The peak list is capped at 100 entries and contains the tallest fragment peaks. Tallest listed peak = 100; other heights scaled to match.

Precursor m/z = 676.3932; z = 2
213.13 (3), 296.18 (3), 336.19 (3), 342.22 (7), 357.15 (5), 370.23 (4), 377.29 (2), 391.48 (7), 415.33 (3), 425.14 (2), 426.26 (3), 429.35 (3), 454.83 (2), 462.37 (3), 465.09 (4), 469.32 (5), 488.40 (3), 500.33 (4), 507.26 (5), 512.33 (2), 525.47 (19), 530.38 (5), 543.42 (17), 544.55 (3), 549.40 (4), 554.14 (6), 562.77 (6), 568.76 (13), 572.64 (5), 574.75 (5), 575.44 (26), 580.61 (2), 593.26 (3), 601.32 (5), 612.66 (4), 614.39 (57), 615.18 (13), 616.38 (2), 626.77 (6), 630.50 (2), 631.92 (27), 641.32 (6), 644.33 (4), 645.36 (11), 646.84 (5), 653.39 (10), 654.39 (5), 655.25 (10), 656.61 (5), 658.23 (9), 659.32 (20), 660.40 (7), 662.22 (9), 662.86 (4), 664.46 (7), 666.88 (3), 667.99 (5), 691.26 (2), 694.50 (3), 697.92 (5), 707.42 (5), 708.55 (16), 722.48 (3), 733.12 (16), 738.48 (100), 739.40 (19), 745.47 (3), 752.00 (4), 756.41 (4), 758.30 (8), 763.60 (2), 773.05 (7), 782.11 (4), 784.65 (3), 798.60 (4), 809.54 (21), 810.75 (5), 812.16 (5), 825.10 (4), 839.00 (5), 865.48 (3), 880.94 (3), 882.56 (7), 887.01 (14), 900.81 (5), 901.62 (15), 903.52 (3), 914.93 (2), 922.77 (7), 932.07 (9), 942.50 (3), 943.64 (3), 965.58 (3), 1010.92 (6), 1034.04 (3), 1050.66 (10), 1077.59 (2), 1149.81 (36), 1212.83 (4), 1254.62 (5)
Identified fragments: b3+ (342.22), y6-H2O+ (525.47), y6+ (543.42), y6+ isotope (544.55), y7+ (614.39), b7+ (738.48), b7+ isotope (739.40), y9+ (784.65), b8+ (809.54), b11+ (1050.66), b12+ (1149.81)
Call: ILDPEGLALGAVIA 99%
Modified residues: none
Elemental formula: C62H106N14O19
Error: -3.0 ppm
Intensity explained: 36%
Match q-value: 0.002
Neutral mass: 1350.772 Da
Cleavage: one end was not made by the enzyme
Order not shown by the fragments: I1-D3, P4-E5, G6-L7, L9-A11, I13-A14

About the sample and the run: Taxonomy: Homo sapiens. Protein digestion was performed with trypsin. Fragment spectra were generated by CID and measured on LTQ Orbitrap Velos. MS2 resolution: low (0.5 m/z tolerance).